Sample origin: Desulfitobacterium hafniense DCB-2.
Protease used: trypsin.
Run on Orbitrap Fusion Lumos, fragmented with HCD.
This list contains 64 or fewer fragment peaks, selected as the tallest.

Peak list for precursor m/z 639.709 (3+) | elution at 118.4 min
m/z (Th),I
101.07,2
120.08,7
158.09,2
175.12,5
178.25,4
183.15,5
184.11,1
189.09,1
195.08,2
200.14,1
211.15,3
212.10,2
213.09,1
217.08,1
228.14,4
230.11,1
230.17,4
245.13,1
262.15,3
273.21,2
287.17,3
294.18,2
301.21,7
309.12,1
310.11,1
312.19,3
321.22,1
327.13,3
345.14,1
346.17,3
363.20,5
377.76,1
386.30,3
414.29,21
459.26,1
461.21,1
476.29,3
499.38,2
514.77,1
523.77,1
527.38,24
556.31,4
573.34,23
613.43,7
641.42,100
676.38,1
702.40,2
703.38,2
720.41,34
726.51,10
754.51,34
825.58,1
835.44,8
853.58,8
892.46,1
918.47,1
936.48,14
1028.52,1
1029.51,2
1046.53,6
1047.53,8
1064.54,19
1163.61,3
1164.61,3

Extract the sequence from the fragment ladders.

The precursor ion (m/z 639.709, charge 3+) has a neutral mass of 1916.105 Da.

y series from the C-terminal end, starting value H2O + H+ (19.018):
y1 175.12: +156.10 = R
y2 262.15: +87.03 = S
y3 363.20: +101.05 = T
y4 476.29: +113.09 = L/I
y5 573.34: +97.05 = P
y6 720.41: +147.07 = F
y7 835.44: +115.03 = D
y8 936.48: +101.04 = T
y9 1064.54: +128.06 = Q
y10 1163.61: +99.07 = V
From: last y ion; to: whole peptide (MH+); difference: 753.50 = a stretch of undetermined residues

Reading from the N-terminal end, the b series starts at a proton (1.007):
b1 301.21: +300.20 = A with the terminal +229.16
b2 414.29: +113.08 = L/I
b3 527.38: +113.09 = L/I
b4 641.42: +114.04 = N
b5 754.51: +113.09 = L/I
b6 853.58: +99.07 = V

The peptide that matches is (tmt)-ALLNIVQTDFPITSR, with a calculated mass of 1916.093 Da. Caveat: nothing in these steps tells L from I.

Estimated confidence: confident
Marked peaks: 641.42 -> b4; 720.41 -> y6; 754.51 -> b5; 527.38 -> b3; 573.34 -> y5; 414.29 -> b2; 1064.54 -> y9; 936.48 -> y8; 726.51 -> a5; 835.44 -> y7; 1047.53 -> y9-NH3; 853.58 -> b6; 301.21 -> b1; 613.43 -> a4; 120.08 -> immonium F; 1046.53 -> y9-H2O; 183.15 -> int PI-CO; 175.12 -> y1; 363.20 -> y3; 228.14 -> int LN; 556.31 -> y5-NH3; 230.17 -> whole tag; 346.17 -> y3-NH3; 1164.61 -> y10 isotope; 386.30 -> a2; 476.29 -> y4; 312.19 -> int PIT; 1163.61 -> y10; 211.15 -> int PI; 262.15 -> y2; 327.13 -> int QTD-H2O; 287.17 -> y5^2; 499.38 -> a3; 702.40 -> y6-H2O; 101.07 -> immonium Q; 273.21 -> a1; 158.09 -> y1-NH3; 703.38 -> y6-NH3; 212.10 -> int QT-H2O; 294.18 -> int PIT-H2O; 345.14 -> int QTD; 523.77 -> y9-H2O^2; 245.13 -> y2-NH3; 459.26 -> y4-NH3; 189.09 -> int TS; 230.11 -> int QT; 217.08 -> int TD; 918.47 -> y8-H2O; 200.14 -> int LN-CO; 825.58 -> a6; 461.21 -> int TDFP